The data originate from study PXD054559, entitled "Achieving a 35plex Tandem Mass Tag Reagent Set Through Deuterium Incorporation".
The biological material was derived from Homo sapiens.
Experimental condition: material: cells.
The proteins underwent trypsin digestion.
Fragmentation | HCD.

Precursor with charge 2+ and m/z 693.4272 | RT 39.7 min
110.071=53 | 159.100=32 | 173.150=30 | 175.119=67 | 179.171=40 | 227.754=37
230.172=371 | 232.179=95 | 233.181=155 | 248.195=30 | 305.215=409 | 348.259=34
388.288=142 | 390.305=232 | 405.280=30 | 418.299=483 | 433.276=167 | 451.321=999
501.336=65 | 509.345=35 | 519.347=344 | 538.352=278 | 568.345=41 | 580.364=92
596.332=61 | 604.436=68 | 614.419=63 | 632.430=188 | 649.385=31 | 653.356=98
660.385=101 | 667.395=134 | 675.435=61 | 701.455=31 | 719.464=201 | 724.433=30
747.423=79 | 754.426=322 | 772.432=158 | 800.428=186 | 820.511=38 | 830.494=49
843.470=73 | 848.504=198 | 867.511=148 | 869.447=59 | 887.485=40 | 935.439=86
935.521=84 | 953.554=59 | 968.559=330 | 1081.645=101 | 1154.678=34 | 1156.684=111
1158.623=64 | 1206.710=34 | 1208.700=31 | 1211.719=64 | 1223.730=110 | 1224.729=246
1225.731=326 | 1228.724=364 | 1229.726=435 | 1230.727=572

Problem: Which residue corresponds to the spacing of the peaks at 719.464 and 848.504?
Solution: A difference of 129.040 is observed; it matches glutamate (E), residue mass 129.043.

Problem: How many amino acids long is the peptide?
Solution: Its length is 7 residues.

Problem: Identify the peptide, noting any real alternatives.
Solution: [TMTpro]-LTLSESK[TMTpro]
Conf.: 0.99

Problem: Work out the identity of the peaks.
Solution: cleaved tag at 305.215; a1 at 390.305; b1 at 418.299; y1 at 451.321; b2-18 at 501.336; b2 at 519.347; y2 at 538.352; a3 at 604.436; b3-18 at 614.419; b3 at 632.430; y3-18 at 649.385; y3 at 667.395; b4-18 at 701.455; b4 at 719.464; y4 at 754.426; a5 at 820.511; b5-18 at 830.494; b5 at 848.504; y5 at 867.511; y6 at 968.559